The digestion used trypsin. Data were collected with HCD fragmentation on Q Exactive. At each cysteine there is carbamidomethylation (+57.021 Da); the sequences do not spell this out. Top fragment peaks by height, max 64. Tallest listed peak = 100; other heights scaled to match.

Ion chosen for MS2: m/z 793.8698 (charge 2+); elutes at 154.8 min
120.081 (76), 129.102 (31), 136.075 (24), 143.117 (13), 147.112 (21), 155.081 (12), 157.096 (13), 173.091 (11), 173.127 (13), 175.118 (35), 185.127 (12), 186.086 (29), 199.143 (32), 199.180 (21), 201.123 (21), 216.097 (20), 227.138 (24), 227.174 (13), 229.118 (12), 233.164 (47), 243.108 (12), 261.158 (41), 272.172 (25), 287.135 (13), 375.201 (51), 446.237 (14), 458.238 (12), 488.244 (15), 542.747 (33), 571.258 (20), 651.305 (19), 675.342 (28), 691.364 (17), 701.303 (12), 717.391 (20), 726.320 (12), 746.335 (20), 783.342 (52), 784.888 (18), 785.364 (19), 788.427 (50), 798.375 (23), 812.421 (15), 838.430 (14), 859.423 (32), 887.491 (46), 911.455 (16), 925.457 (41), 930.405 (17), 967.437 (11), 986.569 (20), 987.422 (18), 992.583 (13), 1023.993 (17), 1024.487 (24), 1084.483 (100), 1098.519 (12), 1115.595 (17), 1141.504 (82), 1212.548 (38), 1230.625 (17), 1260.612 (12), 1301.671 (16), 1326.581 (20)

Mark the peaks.
147.112 (y(1)), 726.320 (y(6)), 783.342 (y(7)), 930.405 (y(8)), 987.422 (y(9)), 1084.483 (y(10)), 542.747 (y(10)^2+), 1141.504 (y(11)), 571.258 (y(11)^2+), 1212.548 (y(12)), 1326.581 (y(13)), 261.158 (b(2)), 375.201 (b(3)), 446.237 (b(4)), 129.102 (y(1)-H2O), 233.164 (a(2)), 785.364 (prec-NH3^2+), 155.081 (int GP), 186.086 (int NA), 243.108 (int NAG), 120.081 (immonium F)

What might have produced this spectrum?
* FLNAGPGFGGSCFQK - firm

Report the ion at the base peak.
That's y(10) at m/z 1084.483, in other words the last 10 residues (PGFGGSCFQK), charge 1+.

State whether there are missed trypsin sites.
No missed cleavages.